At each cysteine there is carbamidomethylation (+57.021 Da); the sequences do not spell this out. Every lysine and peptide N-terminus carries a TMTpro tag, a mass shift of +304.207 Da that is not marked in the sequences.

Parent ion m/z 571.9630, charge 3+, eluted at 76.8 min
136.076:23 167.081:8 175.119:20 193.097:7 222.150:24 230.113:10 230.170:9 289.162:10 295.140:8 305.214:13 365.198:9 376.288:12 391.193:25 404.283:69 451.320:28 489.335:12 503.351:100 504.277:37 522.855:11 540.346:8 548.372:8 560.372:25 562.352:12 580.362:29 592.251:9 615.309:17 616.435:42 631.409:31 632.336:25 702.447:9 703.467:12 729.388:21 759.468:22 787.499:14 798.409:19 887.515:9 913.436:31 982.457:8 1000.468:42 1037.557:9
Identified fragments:
175.119	y1 +R
391.193	y3 +SE
504.277	y4 +L
632.336	y5 +Q
729.388	y6 +P
365.198	y6++
404.283	b1 +V
503.351	b2 +V
616.435	b3 +L
703.467	b4 +S
615.309	y5-NH3
798.409	y7-H3PO4
913.436	y8-H3PO4
1000.468	y9-H3PO4
887.515	b6-H3PO4
376.288	a1
305.214	cleaved tag
Leading candidate: VVLSDS(ph)PQLSER - 0.99
Molecular formula: C64[13C]7H122N17[15N]2O27P | Mass error: +0.1 ppm | Matched intensity: 60% | Cleavages seen: 9 of 11 | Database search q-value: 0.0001 | Observed mass: 1712.867 Da
Another precursor seems to contribute: ALAAAGYDVEK (3+), giving y1 451.320, b2 489.335, b3 560.372, y2 580.362, b4 631.409, b5 702.447, b6 759.468, b8 1037.557

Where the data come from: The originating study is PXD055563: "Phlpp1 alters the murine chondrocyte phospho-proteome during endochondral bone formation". Sampled organism(s): Mus musculus. The digest was prepared with trypsin. The peptides were measured on Orbitrap Fusion Lumos.